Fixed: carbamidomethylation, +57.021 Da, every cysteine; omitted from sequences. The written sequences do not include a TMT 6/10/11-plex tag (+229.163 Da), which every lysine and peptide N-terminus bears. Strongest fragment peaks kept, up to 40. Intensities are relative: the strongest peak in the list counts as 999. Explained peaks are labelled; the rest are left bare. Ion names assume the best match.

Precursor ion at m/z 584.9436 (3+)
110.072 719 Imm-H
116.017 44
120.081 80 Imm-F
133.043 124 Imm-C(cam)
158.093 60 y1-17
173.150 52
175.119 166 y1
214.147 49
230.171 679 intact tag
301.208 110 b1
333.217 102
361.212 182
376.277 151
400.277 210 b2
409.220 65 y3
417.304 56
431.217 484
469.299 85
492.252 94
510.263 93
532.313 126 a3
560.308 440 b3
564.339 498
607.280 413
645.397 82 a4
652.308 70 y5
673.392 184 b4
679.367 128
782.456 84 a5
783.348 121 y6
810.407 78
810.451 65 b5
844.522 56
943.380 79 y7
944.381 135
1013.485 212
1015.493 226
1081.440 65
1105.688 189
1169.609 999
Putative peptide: AVCIHCMNEFSR - 0.99
Elemental formula: C70[13C]4H118N21[15N]O21S3 | Calculated mass: 1751.8109 Da | Matched intensity: 44% | Bond coverage: 9 of 11 | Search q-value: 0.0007 | Protein: Zinc finger BED domain-containing protein 4 (ZBED4, O75132) | Location: 304-315 | Species: Homo sapiens | Measured neutral mass: 1751.809 Da | Order not shown by the fragments: N8-E9, F10-S11

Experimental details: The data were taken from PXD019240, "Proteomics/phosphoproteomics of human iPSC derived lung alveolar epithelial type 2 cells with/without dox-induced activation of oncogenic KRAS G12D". Sample species: Homo sapiens. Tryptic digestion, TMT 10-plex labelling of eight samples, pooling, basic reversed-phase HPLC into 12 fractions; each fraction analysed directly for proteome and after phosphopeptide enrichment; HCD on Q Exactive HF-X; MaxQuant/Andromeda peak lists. Sample conditions: strain: iPSC line with NKX2-1 GFP and SFTPC tdTomato reporters; material: iPSC-derived alveolar epithelial type 2 cells; genotype: doxycycline-inducible KRAS G12D in AAVS1; extract: whole proteome; tmt mix: doxycycline vs vehicle. Digestion protease: trypsin. The spectra were recorded on Q Exactive HF-X. Processing: isotope clusters collapsed and converted to charge 1; other peaks left as measured.